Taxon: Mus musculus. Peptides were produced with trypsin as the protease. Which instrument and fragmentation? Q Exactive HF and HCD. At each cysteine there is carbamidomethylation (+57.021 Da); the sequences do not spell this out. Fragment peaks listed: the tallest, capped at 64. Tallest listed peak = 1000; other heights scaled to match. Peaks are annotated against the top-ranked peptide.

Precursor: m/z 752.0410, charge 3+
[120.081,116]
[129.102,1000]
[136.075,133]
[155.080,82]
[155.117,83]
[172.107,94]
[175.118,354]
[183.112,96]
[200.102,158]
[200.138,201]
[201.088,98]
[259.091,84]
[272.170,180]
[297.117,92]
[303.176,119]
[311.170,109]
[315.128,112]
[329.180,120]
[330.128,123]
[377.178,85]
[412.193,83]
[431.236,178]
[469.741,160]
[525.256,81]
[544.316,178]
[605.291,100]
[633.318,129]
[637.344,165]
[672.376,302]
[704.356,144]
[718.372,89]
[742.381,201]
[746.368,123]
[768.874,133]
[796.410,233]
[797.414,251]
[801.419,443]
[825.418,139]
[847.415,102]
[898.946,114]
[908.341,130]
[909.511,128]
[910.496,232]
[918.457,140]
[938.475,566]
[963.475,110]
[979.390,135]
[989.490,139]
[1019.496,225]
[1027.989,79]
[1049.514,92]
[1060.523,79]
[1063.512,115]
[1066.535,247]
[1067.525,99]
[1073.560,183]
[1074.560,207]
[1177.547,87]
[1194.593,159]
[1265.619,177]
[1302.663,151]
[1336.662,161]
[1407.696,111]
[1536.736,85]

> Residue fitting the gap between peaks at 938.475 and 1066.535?
Observed difference: 128.060. Matching residue: glutamine (Q). Residue mass: 128.059.

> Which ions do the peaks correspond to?
120.081	imm F
172.107	AQ-CO internal
175.118	y1
183.112	b2-NH3
200.102	AQ internal
200.138	b2
201.088	AE internal
259.091	EE internal
303.176	y2
311.170	b3-H2O
329.180	b3
330.128	AEE internal
431.236	y3
469.741	y7(2+)
525.256	y8-NH3(2+)
544.316	y4
605.291	b5
633.318	y10(2+)
672.376	y5
704.356	y12(2+)
718.372	b6
746.368	prec-NH3(3+)
768.874	y13(2+)
801.419	y6
825.418	y14(2+)
847.415	b7
898.946	y15(2+)
918.457	b8
938.475	y7
963.475	y16(2+)
989.490	b9
1027.989	y17(2+)
1049.514	y8-NH3
1060.523	b10
1063.512	y18(2+)
1066.535	y8
1194.593	y9
1265.619	y10
1336.662	y11
1407.696	y12
1536.736	y13

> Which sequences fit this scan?
KAEEFLEAAAQQHEQLQQR
Probability correct: 99%
Also possible: -

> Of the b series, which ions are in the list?
b2, b3, b5, b6, b7, b8, b9 and b10.

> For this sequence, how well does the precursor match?
Calculated m/z 752.0452 implies an error of -5.6 ppm.

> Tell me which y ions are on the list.
y1, y2, y3, y4, y5, y6, y7, y8, y9, y10, y11, y12, y13, y14, y15, y16, y17 and y18.

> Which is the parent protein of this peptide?
Synaptonemal complex central element protein 1 (Syce1, Q9D495), residues 251 to 269.